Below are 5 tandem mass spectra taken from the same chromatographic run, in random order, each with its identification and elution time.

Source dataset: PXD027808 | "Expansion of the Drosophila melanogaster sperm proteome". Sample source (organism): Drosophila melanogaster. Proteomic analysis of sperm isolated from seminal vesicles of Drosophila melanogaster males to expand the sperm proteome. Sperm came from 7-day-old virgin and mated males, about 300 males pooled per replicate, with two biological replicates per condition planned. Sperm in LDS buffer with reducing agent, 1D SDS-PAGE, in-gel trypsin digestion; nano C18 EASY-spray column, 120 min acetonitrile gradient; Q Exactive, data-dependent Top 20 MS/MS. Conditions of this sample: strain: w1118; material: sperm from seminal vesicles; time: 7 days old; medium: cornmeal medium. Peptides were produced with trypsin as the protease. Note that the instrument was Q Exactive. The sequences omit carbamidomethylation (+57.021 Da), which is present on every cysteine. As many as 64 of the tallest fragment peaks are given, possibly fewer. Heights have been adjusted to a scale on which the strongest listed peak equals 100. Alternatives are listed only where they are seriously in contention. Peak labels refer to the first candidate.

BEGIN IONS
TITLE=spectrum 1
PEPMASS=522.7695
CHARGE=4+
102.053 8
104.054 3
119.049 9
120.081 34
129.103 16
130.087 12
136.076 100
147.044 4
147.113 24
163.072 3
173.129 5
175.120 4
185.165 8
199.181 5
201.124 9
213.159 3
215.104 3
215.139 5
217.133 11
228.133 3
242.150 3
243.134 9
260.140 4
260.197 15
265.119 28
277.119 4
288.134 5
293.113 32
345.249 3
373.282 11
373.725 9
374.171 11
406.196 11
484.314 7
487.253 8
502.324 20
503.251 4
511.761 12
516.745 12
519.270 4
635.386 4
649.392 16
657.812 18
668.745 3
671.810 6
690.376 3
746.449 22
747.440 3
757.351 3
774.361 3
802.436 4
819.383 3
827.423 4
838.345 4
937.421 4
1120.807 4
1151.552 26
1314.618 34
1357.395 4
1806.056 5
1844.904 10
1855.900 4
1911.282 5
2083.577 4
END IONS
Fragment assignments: [(147.113, "y1 +K"), (260.197, "y2 +L"), (373.282, "y3 +L"), (502.324, "y4 +E"), (649.392, "y5 +F"), (746.449, "y6 +P"), (373.725, "y6++"), (293.113, "b2 +YE"), (406.196, "b3 +I"), (516.745, "b8++"), (671.810, "b10++ +FY"), (129.103, "y1-H2O"), (130.087, "y1-NH3"), (484.314, "y4-H2O"), (487.253, "b4-H2O"), (265.119, "a2"), (185.165, "IV-CO internal"), (213.159, "IV internal"), (215.139, "EI-CO internal"), (243.134, "EI internal"), (277.119, "FE internal"), (374.171, "PFE internal"), (104.054, "imm M"), (120.081, "imm F"), (136.076, "imm Y")]
Rank 1: YEIVKDHM(ox)FYPFELLK
ID confidence: 99%
Retention time: 80.8 min

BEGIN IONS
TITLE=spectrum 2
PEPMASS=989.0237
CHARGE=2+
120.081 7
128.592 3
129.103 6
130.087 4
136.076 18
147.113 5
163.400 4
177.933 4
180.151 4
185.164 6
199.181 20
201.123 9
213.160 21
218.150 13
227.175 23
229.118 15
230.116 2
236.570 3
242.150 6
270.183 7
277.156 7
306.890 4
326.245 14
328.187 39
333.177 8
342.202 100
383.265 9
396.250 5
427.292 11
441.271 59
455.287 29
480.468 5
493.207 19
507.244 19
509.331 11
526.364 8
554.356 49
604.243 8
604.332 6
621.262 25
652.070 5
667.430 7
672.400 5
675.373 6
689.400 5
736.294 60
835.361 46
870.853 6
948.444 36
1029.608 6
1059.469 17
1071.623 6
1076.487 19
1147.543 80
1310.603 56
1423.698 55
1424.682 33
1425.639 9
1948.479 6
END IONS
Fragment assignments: [(147.113, "y1 +K"), (218.150, "y2 +A"), (333.177, "y3 +D"), (493.207, "y4 +C"), (621.262, "y5 +Q"), (736.294, "y6 +D"), (835.361, "y7 +V"), (948.444, "y8 +L"), (1147.543, "y10 +AQ"), (1310.603, "y11 +Y"), (1423.698, "y12 +L"), (227.175, "b2 +LL"), (342.202, "b3 +D"), (455.287, "b4 +L"), (554.356, "b5 +V"), (667.430, "b6 +L"), (1029.608, "b9 +YAQ"), (129.103, "y1-H2O"), (130.087, "y1-NH3"), (201.123, "y2-NH3"), (604.243, "y5-NH3"), (1059.469, "y9-NH3"), (199.181, "a2"), (427.292, "a4"), (526.364, "a5"), (185.164, "LV-CO internal"), (213.160, "LV internal"), (229.118, "LD internal"), (242.150, "QL internal"), (277.156, "LY internal"), (326.245, "LVL internal"), (328.187, "DLV internal"), (441.271, "LDLV internal"), (136.076, "imm Y")]
Rank 1: LLDLVLYAQLVDQCDAK
ID confidence: 99%
Retention time: 93.2 min

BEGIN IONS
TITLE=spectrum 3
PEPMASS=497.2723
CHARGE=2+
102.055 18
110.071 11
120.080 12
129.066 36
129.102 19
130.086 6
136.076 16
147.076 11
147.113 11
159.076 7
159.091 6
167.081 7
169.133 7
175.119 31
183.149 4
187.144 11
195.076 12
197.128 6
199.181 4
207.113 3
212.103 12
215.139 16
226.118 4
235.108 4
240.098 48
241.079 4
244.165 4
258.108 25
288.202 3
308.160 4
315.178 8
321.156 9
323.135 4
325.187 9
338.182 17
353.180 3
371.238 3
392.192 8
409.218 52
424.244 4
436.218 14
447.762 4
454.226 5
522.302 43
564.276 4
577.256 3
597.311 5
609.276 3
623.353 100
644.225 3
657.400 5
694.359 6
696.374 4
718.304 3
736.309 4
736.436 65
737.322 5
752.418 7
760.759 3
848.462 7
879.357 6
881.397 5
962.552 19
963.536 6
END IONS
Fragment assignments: [(175.119, "y1 +R"), (338.182, "y2 +Y"), (409.218, "y3 +A"), (522.302, "y4 +L"), (623.353, "y5 +T"), (736.436, "y6 +I"), (258.108, "b2 +EQ"), (321.156, "y2-NH3"), (392.192, "y3-NH3"), (240.098, "b2-H2O"), (241.079, "b2-NH3"), (353.180, "b3-H2O"), (454.226, "b4-H2O"), (102.055, "a1"), (187.144, "IT-CO internal"), (197.128, "IT-H2O internal"), (207.113, "AY-CO internal"), (215.139, "IT internal"), (235.108, "AY internal"), (136.076, "imm Y")]
Rank 1: EQITLAYR
ID confidence: 99%
Retention time: 49.5 min

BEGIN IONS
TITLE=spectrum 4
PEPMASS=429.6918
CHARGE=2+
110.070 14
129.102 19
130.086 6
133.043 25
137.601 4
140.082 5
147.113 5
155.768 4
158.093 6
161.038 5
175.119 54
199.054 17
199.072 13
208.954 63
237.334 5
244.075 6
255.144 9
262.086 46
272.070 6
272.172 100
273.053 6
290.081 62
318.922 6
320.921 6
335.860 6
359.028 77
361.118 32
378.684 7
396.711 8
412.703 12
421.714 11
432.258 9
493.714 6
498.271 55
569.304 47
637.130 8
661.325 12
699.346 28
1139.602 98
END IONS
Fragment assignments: [(175.119, "y1 +R"), (272.172, "y2 +P"), (498.271, "y4 +PE"), (569.304, "y5 +A"), (290.081, "b2 +CE"), (361.118, "b3 +A"), (158.093, "y1-NH3"), (255.144, "y2-NH3"), (272.070, "b2-H2O"), (133.043, "a1"), (262.086, "a2")]
Rank 1: CEAPEPR
ID confidence: 95%
Retention time: 23.7 min

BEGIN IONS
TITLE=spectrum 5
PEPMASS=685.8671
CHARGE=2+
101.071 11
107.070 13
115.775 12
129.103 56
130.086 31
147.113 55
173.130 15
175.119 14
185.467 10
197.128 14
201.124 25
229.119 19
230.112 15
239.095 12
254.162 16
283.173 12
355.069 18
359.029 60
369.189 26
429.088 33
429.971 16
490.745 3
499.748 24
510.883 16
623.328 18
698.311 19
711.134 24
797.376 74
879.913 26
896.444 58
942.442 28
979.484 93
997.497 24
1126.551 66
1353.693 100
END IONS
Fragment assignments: [(147.113, "y1 +K"), (254.162, "b2 +RP"), (369.189, "b3 +D"), (698.311, "b6 +AEE"), (797.376, "b7 +V"), (896.444, "b8 +V"), (997.497, "b9 +T"), (129.103, "y1-H2O"), (130.086, "y1-NH3"), (979.484, "b9-H2O"), (101.071, "imm Q")]
Rank 1: RPDAEEVVTQVK
ID confidence: 99%
Retention time: 44.6 min